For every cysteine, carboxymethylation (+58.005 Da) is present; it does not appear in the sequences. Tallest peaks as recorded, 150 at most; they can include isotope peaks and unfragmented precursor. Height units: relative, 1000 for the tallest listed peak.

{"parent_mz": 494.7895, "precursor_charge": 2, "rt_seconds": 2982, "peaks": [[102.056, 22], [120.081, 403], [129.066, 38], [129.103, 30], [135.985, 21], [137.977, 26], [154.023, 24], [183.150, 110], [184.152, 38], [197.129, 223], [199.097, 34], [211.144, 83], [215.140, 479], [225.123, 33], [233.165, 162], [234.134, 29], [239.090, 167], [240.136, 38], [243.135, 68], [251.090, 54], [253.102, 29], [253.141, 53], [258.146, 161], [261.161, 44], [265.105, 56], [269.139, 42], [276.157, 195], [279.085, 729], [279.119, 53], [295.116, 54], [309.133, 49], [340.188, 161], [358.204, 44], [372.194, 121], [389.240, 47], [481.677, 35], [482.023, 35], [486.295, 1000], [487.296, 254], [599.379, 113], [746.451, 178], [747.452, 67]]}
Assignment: EIFIPIEK 98%
Theoretical neutral mass: 987.5641 Da | Precursor error: +0.4 ppm | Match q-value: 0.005 | Precursor neutral mass: 987.564 Da
Identified fragments: y(2) at 276.157, y(3) at 389.240, y(4) at 486.295, y(5) at 599.379, y(6) at 746.451, b(2) at 243.135, y(1)-H2O at 129.103, y(2)-H2O at 258.146, b(2)-H2O at 225.123, b(3)-H2O at 372.194, a(1) at 102.056, a(2) at 215.140, int. IP-CO at 183.150, int. IP at 211.144, int. IF-CO at 233.165, int. IF at 261.161, int. PIE at 340.188, imm. F at 120.081, int. IP-CO M+1 at 184.152, y(4) M+1 at 487.296, y(6) M+1 at 747.452

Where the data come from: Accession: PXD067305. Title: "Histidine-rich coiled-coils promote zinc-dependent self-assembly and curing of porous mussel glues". Taxon: Mytilus edulis. Gel bands reduced with DTT, alkylated with iodoacetic acid, trypsin digested; nano-LC on Acclaim PepMap C18, 3 h 2-35% acetonitrile gradient; Orbitrap Fusion, MS1 120,000 resolution, HCD MS2 at top speed. Digestion was done with trypsin. Spectrometer: Orbitrap Fusion.